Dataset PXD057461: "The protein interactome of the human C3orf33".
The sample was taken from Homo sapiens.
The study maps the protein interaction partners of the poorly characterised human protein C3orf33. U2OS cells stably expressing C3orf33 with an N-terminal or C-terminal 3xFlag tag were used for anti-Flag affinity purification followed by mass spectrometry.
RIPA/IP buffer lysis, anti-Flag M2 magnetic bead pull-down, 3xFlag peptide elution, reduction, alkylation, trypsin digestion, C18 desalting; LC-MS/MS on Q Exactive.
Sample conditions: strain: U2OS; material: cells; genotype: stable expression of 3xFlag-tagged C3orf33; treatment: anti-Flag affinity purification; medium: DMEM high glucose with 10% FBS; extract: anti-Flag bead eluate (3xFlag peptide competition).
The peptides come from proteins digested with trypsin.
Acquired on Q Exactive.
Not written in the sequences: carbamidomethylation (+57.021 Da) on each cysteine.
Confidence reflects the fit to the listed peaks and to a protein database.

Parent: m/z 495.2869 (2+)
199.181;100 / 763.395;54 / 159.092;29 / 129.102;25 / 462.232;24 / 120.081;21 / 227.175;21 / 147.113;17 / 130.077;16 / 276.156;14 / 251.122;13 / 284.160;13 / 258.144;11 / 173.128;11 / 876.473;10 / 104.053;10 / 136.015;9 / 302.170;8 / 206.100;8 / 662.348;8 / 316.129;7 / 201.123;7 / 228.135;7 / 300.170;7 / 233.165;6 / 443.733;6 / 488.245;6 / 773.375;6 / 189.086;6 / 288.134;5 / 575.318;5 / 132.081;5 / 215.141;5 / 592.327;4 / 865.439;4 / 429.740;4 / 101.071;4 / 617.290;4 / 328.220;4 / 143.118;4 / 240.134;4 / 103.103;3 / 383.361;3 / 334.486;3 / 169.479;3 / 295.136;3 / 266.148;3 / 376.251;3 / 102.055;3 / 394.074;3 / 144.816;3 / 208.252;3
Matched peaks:
E immonium 102.055
y1-H2O 129.102
y1 147.113
W immonium 159.092
SL-CO internal 173.128
TS internal 189.086
a2 199.181
SL internal 201.123
b2 227.175
y2-H2O 258.144
y2 276.156
LTS-H2O internal 284.160
WE-CO internal 288.134
LW internal 300.170
LTS internal 302.170
WE internal 316.129
b3 328.220
y7-H2O++ 429.740
y3 462.232
TSLW internal 488.245
y4 575.318
y5 662.348
y6 763.395
y7 876.473
Ranking:
* LLTSLWEK 99%
Modifications: none
Theoretical neutral mass: 988.5593 Da
Error: -0.1 ppm
Intensity explained: 71%
Protein: Focadhesin (FOCAD, Q5VW36)
Protein's organism: Homo sapiens
Neutral mass: 988.559 Da